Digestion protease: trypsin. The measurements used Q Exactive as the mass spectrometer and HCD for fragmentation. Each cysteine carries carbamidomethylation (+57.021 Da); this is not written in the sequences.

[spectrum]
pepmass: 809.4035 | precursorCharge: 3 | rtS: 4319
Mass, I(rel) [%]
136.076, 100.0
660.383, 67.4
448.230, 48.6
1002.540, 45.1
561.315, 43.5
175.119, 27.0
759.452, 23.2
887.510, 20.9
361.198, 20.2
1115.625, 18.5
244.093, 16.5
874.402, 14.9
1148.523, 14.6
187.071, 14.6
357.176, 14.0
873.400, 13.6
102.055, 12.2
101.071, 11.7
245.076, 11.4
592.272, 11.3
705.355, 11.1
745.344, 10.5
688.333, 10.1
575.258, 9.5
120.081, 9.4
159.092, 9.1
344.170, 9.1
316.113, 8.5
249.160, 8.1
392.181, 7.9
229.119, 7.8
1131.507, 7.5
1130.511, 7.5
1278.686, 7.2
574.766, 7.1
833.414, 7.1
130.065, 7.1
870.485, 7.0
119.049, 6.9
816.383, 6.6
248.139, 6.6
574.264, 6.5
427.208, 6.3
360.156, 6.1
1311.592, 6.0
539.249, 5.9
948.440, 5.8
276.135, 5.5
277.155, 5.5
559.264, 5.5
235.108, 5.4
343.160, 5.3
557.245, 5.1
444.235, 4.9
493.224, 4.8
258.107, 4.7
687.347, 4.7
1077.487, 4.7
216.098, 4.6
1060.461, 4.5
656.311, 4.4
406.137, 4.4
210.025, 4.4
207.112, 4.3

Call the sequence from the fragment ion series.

The precursor has m/z 809.4035 and charge 3+, which gives a neutral mass of 2425.189 Da.

y series, read from the C-terminus, beginning at water plus a proton (19.018):
y1 175.119: +156.101 = R
y2 361.198: +186.079 = W
y3 448.230: +87.032 = S
y4 561.315: +113.085 = L/I
y5 660.383: +99.068 = V
y6 759.452: +99.069 = V
y7 887.510: +128.058 = Q
y8 1002.540: +115.030 = D
y9 1115.625: +113.085 = L/I
y10 1278.686: +163.061 = Y
What remains between the final y ion and the whole peptide (MH+)? 1147.51 = an unresolved gap

With a proton (1.007) as the starting point, the b ladder from the N-terminus reads:
b2 276.135: +275.128 = a mass that would fit F + Q, or K + M(+15.99)
b 592.272: +316.137 = a mass that would fit C(+57.02) + R
b 705.355: +113.083 = L/I
b 833.414: +128.059 = Q
b 948.440: +115.026 = D
b 1077.487: +129.047 = E
b 1148.523: +71.036 = A
b 1311.592: +163.069 = Y

Combined: {275.128}{316.137}LQDEAYLDQVVLSWR. These steps give only the mass of each gap. Leu and Ile weigh the same, so both are written L.

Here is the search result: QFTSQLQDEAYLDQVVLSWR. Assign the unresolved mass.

275.128 = QF (calculated 275.127)
316.137 = TSQ (calculated 316.138)
Calculated mass 2425.191 Da; observed 2425.189 Da.

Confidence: 0.99
Ion assignments:
- a1, 101.071
- imm. E, 102.055
- imm. F, 120.081
- imm. Y, 136.076
- imm. W, 159.092
- y1, 175.119
- int AY-CO, 207.112
- int SQ, 216.098
- int LD, 229.119
- int AY, 235.108
- int QD, 244.093
- int DE, 245.076
- a2, 248.139
- int YL-CO, 249.160
- b2, 276.135
- int YL, 277.155
- int DEA, 316.113
- int DQV, 343.160
- y2-NH3, 344.170
- int LQD, 357.176
- b3-NH3, 360.156
- y2, 361.198
- int YLD, 392.181
- y3, 448.230
- y4, 561.315
- b5-H2O, 574.264
- b5, 592.272
- y5, 660.383
- b6-H2O, 687.347
- b6-NH3, 688.333
- b6, 705.355
- y6, 759.452
- b7-NH3, 816.383
- b7, 833.414
- y7-NH3, 870.485
- y7, 887.510
- b8, 948.440
- y8, 1002.540
- b9-NH3, 1060.461
- b9, 1077.487
- y9, 1115.625
- b10-H2O, 1130.511
- b10-NH3, 1131.507
- b10, 1148.523
- y10, 1278.686
- b11, 1311.592